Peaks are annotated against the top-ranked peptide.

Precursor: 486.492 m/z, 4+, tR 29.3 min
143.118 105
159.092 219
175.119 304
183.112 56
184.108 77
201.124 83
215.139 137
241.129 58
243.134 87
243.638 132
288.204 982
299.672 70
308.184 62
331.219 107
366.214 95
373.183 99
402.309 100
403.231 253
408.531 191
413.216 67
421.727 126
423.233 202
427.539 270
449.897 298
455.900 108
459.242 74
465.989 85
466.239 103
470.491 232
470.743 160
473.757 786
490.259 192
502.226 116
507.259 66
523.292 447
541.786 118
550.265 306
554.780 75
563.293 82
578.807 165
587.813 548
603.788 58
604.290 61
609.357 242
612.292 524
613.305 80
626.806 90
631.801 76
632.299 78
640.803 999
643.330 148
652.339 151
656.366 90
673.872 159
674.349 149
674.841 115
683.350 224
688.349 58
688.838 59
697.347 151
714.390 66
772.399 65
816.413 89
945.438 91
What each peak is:
  175.119 y1 +R
  288.204 y2 +L
  403.231 y3 +D
  550.265 y4 +M[+15.9949]
  373.183 b3 +TRD
  502.226 b4 +E
  421.727 b7(2+) +LAR
  490.259 b8(2+) +H
  554.780 b9(2+) +E
  612.292 b10(2+) +D
  408.531 b10(3+)
  640.803 b11(2+) +G
  427.539 b11(3+)
  697.347 b12(2+) +L
  241.129 b2-NH3
  413.216 b7-NH3(2+)
  631.801 b11-H2O(2+)
  688.838 b12-NH3(2+)
  470.491 p-CH4SO(4+)
  215.139 int EL-CO
  243.134 int EL
  470.743 p-CH4SO(4+) 13C
  632.299 b11-H2O(2+) 13C
Putative peptide: TRDELARHEDGLM[+15.9949]DLR
Probability: 99%
Calculated monoisotopic mass: 1941.9327 Da | Explained intensity: 48% | Cleavages seen: 11 of 15 | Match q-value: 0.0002 | Residues whose order the peaks leave open: T1-D3, L5-R7

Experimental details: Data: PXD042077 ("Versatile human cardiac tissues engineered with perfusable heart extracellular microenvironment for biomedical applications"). organism=Sus scrofa domesticus. Experimental condition: material: decellularized heart extracellular matrix hydrogel. Proteins were cut into peptides with trypsin. These are HCD spectra acquired on Q Exactive HF.